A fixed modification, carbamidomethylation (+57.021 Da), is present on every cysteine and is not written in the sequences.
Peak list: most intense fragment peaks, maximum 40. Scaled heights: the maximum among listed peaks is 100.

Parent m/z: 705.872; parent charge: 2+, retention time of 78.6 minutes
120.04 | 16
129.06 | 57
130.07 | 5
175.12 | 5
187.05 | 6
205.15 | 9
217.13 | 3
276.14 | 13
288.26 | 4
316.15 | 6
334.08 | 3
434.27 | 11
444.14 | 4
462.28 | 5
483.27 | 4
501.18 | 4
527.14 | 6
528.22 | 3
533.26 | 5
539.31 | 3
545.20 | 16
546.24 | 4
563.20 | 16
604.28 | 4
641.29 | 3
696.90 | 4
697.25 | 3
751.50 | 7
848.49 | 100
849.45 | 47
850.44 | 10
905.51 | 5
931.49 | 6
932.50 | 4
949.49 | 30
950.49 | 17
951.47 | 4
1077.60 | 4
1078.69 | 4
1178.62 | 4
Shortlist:
1. EGFKTPFAVASTR (high)
Mods: none
Elemental formula: C64H99N17O19
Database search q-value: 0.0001
Protein: Alpha-1B-glycoprotein (A1bg, Q19LI2)
Residues: 455-467
Species: Mus musculus
Labelled peaks: 848.49 y8; 849.45 y8 13C; 949.49 y9; 950.49 y9 13C; 120.04 F immonium; 563.20 b5; 545.20 b5-H2O; 276.14 y2; 434.27 y4; 751.50 y7; 316.15 b3-H2O; 187.05 b2; 931.49 y9-H2O; 462.28 b4; 533.26 y5; 175.12 y1; 696.90 p-H2O²⁺; 604.28 y6; 1077.60 y10; 444.14 b4-H2O; 641.29 y12²⁺; 334.08 b3; 539.31 y10²⁺

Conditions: The sample material stems from Mus musculus. Protease used: trypsin. Fragment masses are of low resolution, good to about 0.5 m/z.